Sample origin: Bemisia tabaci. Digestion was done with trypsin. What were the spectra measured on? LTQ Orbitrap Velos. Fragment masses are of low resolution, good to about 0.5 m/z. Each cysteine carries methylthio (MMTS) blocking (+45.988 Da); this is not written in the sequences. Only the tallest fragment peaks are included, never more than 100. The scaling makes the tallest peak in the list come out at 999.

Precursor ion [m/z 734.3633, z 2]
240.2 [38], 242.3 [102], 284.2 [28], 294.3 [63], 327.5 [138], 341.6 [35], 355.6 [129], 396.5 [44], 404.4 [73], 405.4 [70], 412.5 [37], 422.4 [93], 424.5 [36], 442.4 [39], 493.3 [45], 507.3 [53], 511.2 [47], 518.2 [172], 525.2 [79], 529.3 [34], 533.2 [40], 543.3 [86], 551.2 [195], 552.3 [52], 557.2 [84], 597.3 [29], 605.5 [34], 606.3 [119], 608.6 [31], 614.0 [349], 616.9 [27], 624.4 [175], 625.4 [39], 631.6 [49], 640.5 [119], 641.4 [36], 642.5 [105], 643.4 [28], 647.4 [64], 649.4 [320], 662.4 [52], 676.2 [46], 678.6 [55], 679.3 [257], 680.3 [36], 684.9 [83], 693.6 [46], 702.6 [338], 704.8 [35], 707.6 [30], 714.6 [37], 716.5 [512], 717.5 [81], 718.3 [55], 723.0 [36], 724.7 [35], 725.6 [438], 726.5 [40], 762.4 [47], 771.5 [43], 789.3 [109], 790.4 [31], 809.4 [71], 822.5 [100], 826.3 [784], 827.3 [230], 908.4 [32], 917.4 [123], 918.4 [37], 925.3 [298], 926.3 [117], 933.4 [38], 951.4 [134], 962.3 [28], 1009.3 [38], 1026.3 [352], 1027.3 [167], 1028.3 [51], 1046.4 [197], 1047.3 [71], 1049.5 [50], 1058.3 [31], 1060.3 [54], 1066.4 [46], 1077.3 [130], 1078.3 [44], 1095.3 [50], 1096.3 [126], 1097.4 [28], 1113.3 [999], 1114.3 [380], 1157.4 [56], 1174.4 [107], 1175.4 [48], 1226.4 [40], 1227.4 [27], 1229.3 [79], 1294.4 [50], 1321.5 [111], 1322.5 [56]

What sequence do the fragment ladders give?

The precursor, m/z 734.3633 with charge state 2+, has neutral mass 1466.712 Da.

y ladder as read from the C-terminus, with water plus a proton (19.018) as the base:
y(n) 551.2: +532.2 = a stretch of undetermined residues
y(n) 679.3: +128.1 = K/Q
y(n) 826.3: +147.0 = tentatively F, or M(+15.99)
y(n) 925.3: +99.0 = V
y(n) 1026.3: +101.0 = T
y(n) 1113.3: +87.0 = S
y(n) 1226.4: +113.1 = L/I
From the last y ion to the intact peptide (MH+): 241.3 = a gap that could be K/Q + L/I

The b series is read from the N-terminus and starts from a proton (1.007):
b(n) 543.3: +542.3 = a stretch of undetermined residues
b(n) 789.3: +246.0 = a gap that could be C(+45.99) + P, or D + M, or F + V, or M(+15.99) + V
b(n) 917.4: +128.1 = K/Q
b(n) 1046.4: +129.0 = E
b(n) 1174.4: +128.0 = K/Q
b(n) 1321.5: +147.1 = tentatively F, or M(+15.99)
From the end of the b ladder to the whole peptide (MH+, less water): 128.2 = K/Q

That gives <241.3>LSTV<147.0>(K/Q)E(K/Q)<147.1>(K/Q); these steps do not settle the rest. L is written for L/I.

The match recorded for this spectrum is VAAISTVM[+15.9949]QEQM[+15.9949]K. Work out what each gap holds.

Gap 241.3 -> VAA (241.143)
Gap 147.0 -> M[+15.9949] (147.035)
Gap 147.1 -> M[+15.9949] (147.035)
Calculated mass 1466.711 Da; observed 1466.712 Da.

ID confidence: near certain, 99%
Peak assignments: 525.2 b6-H2O; 533.2 y4-H2O; 543.3 b6; 551.2 y4; 552.3 y4 13C; 557.2 y9^2; 614.0 y10^2; 624.4 b7-H2O; 625.4 b7-H2O 13C; 649.4 y11^2; 679.3 y5; 680.3 y5 13C; 684.9 y12^2; 725.6 parent-H2O^2; 789.3 b8; 790.4 b8 13C; 826.3 y6; 827.3 y6 13C; 908.4 y7-NH3; 917.4 b9; 918.4 b9 13C; 925.3 y7; 926.3 y7 13C; 1026.3 y8; 1027.3 y8 13C; 1046.4 b10; 1047.3 b10 13C; 1096.3 y9-NH3; 1097.4 y9-NH3 13C; 1113.3 y9; 1114.3 y9 13C; 1157.4 b11-NH3; 1174.4 b11; 1175.4 b11 13C; 1226.4 y10; 1227.4 y10 13C; 1321.5 b12; 1322.5 b12 13C